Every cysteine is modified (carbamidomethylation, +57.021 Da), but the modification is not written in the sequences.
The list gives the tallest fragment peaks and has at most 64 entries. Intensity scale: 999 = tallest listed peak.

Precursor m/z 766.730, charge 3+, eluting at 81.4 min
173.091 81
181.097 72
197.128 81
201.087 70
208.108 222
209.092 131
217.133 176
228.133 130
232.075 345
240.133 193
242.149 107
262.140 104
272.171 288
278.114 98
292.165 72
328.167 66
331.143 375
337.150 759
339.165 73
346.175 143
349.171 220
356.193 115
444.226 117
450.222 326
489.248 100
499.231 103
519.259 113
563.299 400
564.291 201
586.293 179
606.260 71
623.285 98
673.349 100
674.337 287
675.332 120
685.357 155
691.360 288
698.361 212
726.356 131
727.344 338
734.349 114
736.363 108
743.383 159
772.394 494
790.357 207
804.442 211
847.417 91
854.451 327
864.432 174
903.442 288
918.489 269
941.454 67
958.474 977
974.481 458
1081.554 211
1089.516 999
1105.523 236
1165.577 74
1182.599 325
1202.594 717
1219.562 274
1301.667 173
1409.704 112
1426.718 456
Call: QPQLNYKPFTYNIQLTSDK
Confidence in the match: very strong
PTMs: none
Molecular formula: C105H160N26O32
Backbone bonds with an ion: 10 of 18
Order not shown by the fragments: Q1-K7, P8-F9, D18-K19
Peak annotations:
  208.11 b2-H2O
  209.09 b2-NH3
  262.14 y2
  328.17 int(PFT-H2O)
  337.15 b3-NH3
  346.18 int(PFT)
  349.17 y3
  356.19 int(QLN)
  450.22 y4
  519.26 int(QLNY)
  563.30 y5
  623.29 int(PFTYN)
  673.35 y6-H2O
  674.34 y6-NH3
  691.36 y6
  726.36 b6-H2O
  727.34 b6-NH3
  736.36 int(PFTYNI)
  804.44 y7
  854.45 b7-H2O
  918.49 y8
  1081.55 y9
  1165.58 y10-NH3
  1182.60 y10
  1409.70 y12-NH3
  1426.72 y12
Probable co-eluting peptide: ACVIMWSVANEPR (2+, m/z 766.87): b2 232.08, y2 272.17, b3 331.14, b4 444.23, y5 586.29, y6 685.36, y7 772.39, y8 958.47, y9 1089.52, y10 1202.59, y11 1301.67

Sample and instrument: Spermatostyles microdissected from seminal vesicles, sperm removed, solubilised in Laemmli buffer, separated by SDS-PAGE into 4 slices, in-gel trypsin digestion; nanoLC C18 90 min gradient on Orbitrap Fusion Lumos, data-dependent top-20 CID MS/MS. Recorded for this sample: organism: Cuerna striata; material: spermatostyles (pooled from several males); extract: SDS-PAGE gel slice, in-gel tryptic digest; fraction: gel slice 2. Enzymatic digestion was performed using trypsin. Instrument: Orbitrap Fusion Lumos.